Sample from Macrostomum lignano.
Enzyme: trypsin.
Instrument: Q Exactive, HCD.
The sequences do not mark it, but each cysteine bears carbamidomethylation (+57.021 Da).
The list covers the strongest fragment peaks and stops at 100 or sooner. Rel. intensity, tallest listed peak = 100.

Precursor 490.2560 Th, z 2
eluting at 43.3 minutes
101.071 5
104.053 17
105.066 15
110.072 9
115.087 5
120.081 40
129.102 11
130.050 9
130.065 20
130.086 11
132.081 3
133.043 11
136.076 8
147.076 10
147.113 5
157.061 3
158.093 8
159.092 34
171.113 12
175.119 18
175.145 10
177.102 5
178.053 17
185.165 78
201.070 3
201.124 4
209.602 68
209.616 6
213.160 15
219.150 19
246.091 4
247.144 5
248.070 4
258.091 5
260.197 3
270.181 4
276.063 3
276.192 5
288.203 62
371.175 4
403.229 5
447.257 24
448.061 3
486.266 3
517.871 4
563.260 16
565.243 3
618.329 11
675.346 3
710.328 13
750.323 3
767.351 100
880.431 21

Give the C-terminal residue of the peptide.
R, arginine.

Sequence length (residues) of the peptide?
8 residues in total.

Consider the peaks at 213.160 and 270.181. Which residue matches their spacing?
With a residue mass of 57.021, glycine (G) matches the gap of 57.021.

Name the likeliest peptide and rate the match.
VLGFCDLR [99%]

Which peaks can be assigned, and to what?
imm. F (120.081); imm. C(cam) (133.043); y1-NH3 (158.093); LG internal (171.113); y1 (175.119); a2 (185.165); b2 (213.160); CD-CO internal (248.070); b3 (270.181); CD internal (276.063); y2 (288.203); y3 (403.229); y4 (563.260); y5 (710.328); y6-NH3 (750.323); y6 (767.351); y7 (880.431)

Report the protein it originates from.
Sodium/potassium-transporting ATPase subunit alpha (BOX15_Mlig017217g3, A0A267GNG6), residues 568 to 575; it is shared, with other genes numbering 9.